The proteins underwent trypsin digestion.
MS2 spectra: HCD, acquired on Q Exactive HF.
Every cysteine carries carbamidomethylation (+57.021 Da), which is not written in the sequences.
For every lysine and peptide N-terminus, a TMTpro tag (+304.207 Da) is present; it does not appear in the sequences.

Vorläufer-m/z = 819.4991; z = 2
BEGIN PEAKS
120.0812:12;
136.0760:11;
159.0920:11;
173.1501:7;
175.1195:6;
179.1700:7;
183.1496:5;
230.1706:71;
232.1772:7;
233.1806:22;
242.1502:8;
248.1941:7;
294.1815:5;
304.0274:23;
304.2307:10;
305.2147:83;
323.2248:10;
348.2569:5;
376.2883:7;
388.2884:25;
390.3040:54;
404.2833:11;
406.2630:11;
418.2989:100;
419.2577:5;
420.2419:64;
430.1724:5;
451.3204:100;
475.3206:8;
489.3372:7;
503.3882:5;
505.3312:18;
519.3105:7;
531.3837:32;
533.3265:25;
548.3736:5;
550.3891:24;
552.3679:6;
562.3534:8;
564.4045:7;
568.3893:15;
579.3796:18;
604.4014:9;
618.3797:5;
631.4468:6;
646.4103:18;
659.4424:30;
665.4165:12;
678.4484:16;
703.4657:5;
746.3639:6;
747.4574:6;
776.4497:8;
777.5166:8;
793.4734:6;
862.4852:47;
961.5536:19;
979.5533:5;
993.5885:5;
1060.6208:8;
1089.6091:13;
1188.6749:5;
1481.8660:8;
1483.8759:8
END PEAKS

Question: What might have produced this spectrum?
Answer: IIQWQDVK
Conf.: firm

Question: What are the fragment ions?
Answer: {"imm W": 159.0920, "intact tag": 305.2147, "a1": 390.3040, "b1": 418.2989, "WQD internal": 430.1724, "y1": 451.3204, "a2": 503.3882, "b2": 531.3837, "y2": 550.3891, "a3": 631.4468, "b3": 659.4424, "y3": 665.4165, "y4-NH3": 776.4497, "y4": 793.4734, "y5": 979.5533, "y6-H2O": 1089.6091}

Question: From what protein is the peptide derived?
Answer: Murinoglobulin 1 (Mug1, D4A6E3), residues 175 to 182.

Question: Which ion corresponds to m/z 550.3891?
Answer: m/z 550.3891 is y2: the last 2 residues (VK), charge 1+.